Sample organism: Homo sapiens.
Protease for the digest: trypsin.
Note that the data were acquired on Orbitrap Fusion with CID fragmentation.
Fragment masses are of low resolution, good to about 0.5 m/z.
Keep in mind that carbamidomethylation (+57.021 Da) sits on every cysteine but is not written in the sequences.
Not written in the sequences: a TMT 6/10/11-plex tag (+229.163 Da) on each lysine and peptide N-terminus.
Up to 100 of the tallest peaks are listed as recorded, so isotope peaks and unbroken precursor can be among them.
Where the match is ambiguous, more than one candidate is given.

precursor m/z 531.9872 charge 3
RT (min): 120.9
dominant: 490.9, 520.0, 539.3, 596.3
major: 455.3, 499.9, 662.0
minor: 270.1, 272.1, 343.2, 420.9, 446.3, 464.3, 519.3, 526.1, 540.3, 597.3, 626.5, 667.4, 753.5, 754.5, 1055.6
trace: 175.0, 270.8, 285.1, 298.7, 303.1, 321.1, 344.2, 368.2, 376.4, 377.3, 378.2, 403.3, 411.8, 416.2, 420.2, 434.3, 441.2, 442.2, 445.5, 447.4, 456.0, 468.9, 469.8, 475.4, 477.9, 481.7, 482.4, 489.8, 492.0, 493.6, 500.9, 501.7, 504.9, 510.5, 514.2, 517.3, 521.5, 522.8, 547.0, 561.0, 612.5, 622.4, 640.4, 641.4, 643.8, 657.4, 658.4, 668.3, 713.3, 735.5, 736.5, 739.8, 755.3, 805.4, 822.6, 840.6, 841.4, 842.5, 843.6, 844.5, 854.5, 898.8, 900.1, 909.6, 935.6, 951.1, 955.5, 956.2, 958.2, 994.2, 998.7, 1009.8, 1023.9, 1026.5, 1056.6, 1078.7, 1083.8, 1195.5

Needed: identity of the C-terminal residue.
Arginine [R].

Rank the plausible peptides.
LPVTLSSAGPVAPR
Match confidence: almost certain

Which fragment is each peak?
270.1 is y5++ or b3++; 272.1 is y2; 420.9 is b6++ or y9++; 455.3 is b7-H2O++; 464.3 is b7++; 490.9 is b8-H2O++; 499.9 is b8++; 519.3 is b9-H2O++ or y11-H2O++; 526.1 is precursor-H2O+++; 539.3 is y5 or b3; 596.3 is y6; 597.3 is y6 13C; 622.4 is b4-H2O; 626.5 is y13++ or b11++; 640.4 is b4; 641.4 is b4 13C; 662.0 is b12++; 667.4 is y7; 668.3 is y7 13C; 753.5 is b5; 840.6 is b6; 841.4 is y9; 842.5 is y9 13C